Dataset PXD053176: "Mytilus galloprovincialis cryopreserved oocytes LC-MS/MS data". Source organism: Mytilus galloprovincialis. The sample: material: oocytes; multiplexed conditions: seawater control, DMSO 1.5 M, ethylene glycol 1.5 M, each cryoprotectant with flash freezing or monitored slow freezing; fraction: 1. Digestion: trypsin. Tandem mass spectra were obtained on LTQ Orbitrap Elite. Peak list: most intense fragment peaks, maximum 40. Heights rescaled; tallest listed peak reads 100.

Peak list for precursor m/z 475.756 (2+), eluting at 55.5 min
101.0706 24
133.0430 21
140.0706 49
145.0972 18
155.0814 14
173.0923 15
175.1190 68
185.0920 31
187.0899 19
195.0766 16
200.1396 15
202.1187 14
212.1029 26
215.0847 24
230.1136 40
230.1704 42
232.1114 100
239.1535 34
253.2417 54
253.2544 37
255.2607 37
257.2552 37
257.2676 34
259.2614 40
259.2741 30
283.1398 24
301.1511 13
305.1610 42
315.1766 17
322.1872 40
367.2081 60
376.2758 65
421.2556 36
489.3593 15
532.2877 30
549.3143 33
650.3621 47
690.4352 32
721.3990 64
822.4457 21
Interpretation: QTATQVFR
Estimated confidence: 99%
Modifications: none
Formula: C41H67N13O13
Theoretical neutral mass: 949.4981 Da
Explained intensity: 38%
Bond coverage: 7 of 7
Assignments: 175.1190 is y1; 322.1872 is y2; 421.2556 is y3; 549.3143 is y4; 650.3621 is y5; 721.3990 is y6; 822.4457 is y7; 230.1136 is b2; 301.1511 is b3; 305.1610 is y2-17; 532.2877 is y4-17; 212.1029 is b2-18; 283.1398 is b3-18; 101.0706 is a1; 202.1187 is a2